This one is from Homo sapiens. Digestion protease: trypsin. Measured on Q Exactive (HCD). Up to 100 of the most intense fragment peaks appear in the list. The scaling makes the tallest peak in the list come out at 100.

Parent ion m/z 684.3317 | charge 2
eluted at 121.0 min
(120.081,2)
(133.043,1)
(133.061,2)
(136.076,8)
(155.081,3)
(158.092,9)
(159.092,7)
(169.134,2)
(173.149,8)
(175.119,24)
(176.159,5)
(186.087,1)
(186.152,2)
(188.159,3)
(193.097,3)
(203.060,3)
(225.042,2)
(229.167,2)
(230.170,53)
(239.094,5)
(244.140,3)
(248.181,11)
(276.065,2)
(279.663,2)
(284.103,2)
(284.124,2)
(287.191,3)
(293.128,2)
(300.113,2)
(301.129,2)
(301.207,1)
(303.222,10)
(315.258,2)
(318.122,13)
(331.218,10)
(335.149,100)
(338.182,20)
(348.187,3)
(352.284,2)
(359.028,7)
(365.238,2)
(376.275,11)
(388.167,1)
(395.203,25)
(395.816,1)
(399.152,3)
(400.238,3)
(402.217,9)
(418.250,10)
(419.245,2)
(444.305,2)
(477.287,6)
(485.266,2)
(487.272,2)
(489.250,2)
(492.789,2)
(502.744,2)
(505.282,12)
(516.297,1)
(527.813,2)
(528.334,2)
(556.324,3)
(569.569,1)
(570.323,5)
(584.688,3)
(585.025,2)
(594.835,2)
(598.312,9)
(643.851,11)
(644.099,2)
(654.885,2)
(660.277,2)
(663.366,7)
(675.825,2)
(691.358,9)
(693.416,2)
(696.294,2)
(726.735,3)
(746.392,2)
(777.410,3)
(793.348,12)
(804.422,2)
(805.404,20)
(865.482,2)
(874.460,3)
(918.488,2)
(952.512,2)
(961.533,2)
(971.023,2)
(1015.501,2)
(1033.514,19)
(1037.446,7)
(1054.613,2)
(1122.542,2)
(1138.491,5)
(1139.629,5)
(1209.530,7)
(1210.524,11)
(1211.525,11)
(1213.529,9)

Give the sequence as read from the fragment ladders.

The precursor appears at m/z 684.3317 with charge 2+; its neutral mass is 1366.649 Da.

With water plus a proton (19.018) as the starting point, the y ladder from the C-terminus reads:
y1 175.119: +156.101 = R
y2 335.149: +160.030 = C(+57.02)
y? 1037.446: +702.297 = residues not identified by this step
Remainder from the last y ion to MH+: 330.21 = T with the terminal +229.16

The b series goes from the N-terminus, and its starting value is a proton (1.007):
b1 331.218: +330.211 = T with the terminal +229.16
b2 418.250: +87.032 = S
b3 505.282: +87.032 = S
b4 691.358: +186.076 = W
b5 805.404: +114.046 = N
b6 918.488: +113.084 = L/I
b7 1033.514: +115.026 = D
The gap from the last b ion to the whole peptide (MH+, less water) is 316.13, which corresponds to tentatively C(+57.02) + R, order unknown

The matched peptide is (tmt)-TSSWNLDC(cam)R, calculated mass 1366.650 Da. The ladders do not distinguish L from I.

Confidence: 99%
Peak assignments: imm. C(cam) 133.043; y1-NH3+ 158.092; imm. W 159.092; y1+ 175.119; whole tag 230.170; int(DC(cam)) 276.065; int(WN) 301.129; a1+ 303.222; y2-NH3+ 318.122; b1+ 331.218; y2+ 335.149; b2-H2O+ 400.238; b2+ 418.250; a3+ 477.287; b3-H2O+ 487.272; b3+ 505.282; y5-NH3+ 660.277; a4+ 663.366; parent-NH3++ 675.825; b4+ 691.358; a5+ 777.410; b5+ 805.404; b6+ 918.488; b7-H2O+ 1015.501; b7+ 1033.514; y8+ 1037.446